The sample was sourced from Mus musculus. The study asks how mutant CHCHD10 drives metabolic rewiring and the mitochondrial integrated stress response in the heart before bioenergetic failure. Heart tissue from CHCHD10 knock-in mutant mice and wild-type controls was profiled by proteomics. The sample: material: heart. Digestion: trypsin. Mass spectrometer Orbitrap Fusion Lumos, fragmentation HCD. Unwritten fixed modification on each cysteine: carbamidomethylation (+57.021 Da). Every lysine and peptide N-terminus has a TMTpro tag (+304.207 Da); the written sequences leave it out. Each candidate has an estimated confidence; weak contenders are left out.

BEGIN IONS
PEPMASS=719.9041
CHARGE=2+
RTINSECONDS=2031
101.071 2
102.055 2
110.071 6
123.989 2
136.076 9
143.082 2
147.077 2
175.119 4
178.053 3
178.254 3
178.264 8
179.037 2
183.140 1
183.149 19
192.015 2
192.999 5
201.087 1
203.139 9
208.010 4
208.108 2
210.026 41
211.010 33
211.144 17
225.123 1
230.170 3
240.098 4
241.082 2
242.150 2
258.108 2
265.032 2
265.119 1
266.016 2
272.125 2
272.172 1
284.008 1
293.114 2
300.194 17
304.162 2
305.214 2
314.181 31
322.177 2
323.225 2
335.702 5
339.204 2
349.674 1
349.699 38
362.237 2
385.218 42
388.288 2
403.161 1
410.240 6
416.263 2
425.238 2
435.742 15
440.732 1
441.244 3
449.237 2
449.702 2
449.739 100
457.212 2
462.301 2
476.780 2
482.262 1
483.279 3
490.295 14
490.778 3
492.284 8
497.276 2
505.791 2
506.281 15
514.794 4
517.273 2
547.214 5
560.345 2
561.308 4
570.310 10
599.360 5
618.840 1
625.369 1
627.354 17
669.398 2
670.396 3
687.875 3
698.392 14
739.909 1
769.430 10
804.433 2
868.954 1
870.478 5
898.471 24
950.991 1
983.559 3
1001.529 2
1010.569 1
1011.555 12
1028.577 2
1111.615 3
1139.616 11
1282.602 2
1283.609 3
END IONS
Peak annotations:
y2 +LA: 203.139
y3 +P: 300.194
b1 +G: 362.237
b2 +Q: 490.295
b3 +H: 627.354
b4 +A: 698.392
b5 +A: 769.430
b5^2: 385.218
b6 +E: 898.471
b6^2: 449.739
b7 +I: 1011.555
b7^2: 506.281
b8 +Q: 1139.616
b8^2: 570.310
b9^2 +P: 618.840
y4-18: 410.240
b6-18^2: 440.732
b7-18^2: 497.276
b8-18^2: 561.308
a2: 462.301
a3: 599.360
a4: 670.396
a6: 870.478
a7: 983.559
a8: 1111.615
int. AA: 143.082
int. PL-28: 183.149
int. AE: 201.087
int. PL: 211.144
int. IQ: 242.150
int. AAE: 272.125
int. IQP: 339.204
imm. Q: 101.071
imm. E: 102.055
imm. H: 110.071
whole tag: 305.214
Best match: GQHAAEIQPLA
Match confidence: 0.99
PTMs: only the fixed ones
Share of listed intensity explained: 56%
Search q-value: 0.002
Specificity: one end was not made by the enzyme
Order not shown by the fragments: L10-A11